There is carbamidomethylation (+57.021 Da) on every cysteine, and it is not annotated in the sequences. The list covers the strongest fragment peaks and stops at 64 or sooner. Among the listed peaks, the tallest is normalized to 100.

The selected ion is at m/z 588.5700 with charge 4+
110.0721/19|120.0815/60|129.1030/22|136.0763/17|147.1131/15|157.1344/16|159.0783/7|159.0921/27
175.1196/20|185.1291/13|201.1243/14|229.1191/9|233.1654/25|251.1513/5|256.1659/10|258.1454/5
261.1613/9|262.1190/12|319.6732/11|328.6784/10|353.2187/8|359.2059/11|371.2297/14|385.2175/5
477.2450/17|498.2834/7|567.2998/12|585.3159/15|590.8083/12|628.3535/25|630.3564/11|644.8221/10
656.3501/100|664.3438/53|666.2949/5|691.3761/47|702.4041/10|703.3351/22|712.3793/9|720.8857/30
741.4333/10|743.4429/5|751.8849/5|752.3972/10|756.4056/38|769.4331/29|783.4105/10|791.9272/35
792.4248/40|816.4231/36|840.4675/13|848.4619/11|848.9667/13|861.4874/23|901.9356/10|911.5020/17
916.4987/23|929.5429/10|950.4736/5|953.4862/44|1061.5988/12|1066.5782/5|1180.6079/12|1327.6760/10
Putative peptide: ARAAQSALAAIFNLHLDQTPSR
Confidence in the match: fairly confident
Competing matches: none found
Mods: none
Elemental formula: C102H167N33O31
Error: +0.1 ppm
Explained intensity: 79%
Bond coverage: 14 of 21
Source protein: Double-stranded RNA-specific editase 1 (ADARB1, P78563)
Protein positions: 286-307
Organism: Homo sapiens
Marked peaks:
656.3501	b7+
120.0815	immonium F
664.3438	y11++
691.3761	b14-NH3++
953.4862	y8+
792.4248	y14++ isotope
756.4056	y13++
816.4231	y7+
791.9272	y14++
720.8857	y12++
769.4331	b8+
233.1654	int(IF-CO)
628.3535	a7+
703.3351	y6+
175.1196	y1+
110.0721	immonium H
911.5020	b10+
477.2450	y8++
157.1344	int(AL-CO)
585.3159	b6+
201.1243	int(LD-CO)
848.9667	y15++ isotope
840.4675	b9+
185.1291	int(AL)
1180.6079	y10+
567.2998	b6-H2O+
590.8083	y10++
262.1190	int(FN)
319.6732	b7-H2O++
359.2059	y3+
848.4619	y15++
1327.6760	y11+
256.1659	int(ALA)
752.3972	b8-NH3+
783.4105	y14-NH3++
328.6784	b7++
712.3793	y12-NH3++
261.1613	int(IF)
229.1191	int(LD)
159.0783	int(SA)
498.2834	b5+
1066.5782	y9+
385.2175	b8++
251.1513	int(LH)

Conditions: Material from Homo sapiens was analysed. Proteolysis: trypsin. Fragmentation technique: HCD.